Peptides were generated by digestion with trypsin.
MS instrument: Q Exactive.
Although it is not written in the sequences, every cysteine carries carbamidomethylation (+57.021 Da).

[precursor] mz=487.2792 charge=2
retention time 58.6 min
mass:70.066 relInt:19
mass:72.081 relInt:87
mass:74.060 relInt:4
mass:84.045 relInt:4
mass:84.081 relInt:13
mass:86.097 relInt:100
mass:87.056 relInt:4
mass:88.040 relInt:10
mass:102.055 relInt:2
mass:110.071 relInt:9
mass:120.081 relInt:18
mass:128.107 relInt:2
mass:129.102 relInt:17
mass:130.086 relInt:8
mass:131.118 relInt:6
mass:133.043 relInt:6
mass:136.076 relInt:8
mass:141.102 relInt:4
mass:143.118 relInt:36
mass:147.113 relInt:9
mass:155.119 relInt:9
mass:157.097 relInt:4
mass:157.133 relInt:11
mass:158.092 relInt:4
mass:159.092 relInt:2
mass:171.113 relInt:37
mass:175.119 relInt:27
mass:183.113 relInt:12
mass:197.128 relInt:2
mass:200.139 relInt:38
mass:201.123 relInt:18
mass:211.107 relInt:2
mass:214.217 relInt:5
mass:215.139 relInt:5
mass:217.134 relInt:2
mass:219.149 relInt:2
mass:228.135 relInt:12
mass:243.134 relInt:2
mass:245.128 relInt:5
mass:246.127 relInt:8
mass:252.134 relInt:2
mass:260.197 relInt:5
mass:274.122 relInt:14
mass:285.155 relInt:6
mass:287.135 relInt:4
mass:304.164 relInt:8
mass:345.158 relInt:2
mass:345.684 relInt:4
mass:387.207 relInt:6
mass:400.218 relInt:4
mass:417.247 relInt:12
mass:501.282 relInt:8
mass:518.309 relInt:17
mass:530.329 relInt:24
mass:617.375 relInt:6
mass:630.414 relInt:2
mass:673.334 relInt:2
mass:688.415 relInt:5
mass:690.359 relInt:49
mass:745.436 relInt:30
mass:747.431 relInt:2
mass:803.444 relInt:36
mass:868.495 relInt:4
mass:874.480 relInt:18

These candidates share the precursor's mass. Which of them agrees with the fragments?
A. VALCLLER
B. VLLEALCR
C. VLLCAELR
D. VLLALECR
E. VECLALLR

A (VALCLLER).

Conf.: confident, 99%
Peak annotations: 72.08 imm. V, 84.05 imm. E-18, 86.10 imm. L/I, 102.06 imm. E, 133.04 imm. C(cam), 143.12 a2, 158.09 y1-17, 171.11 b2, 175.12 y1, 215.14 int. LE-28, 243.13 int. LE, 246.13 int. LC-28, 274.12 int. LC, 287.14 y2-17, 304.16 y2, 345.16 int. ALC, 345.68 y5^2, 387.21 int. LCL, 400.22 y3-17, 417.25 y3, 530.33 y4, 673.33 y5-17, 690.36 y5, 803.44 y6, 874.48 y7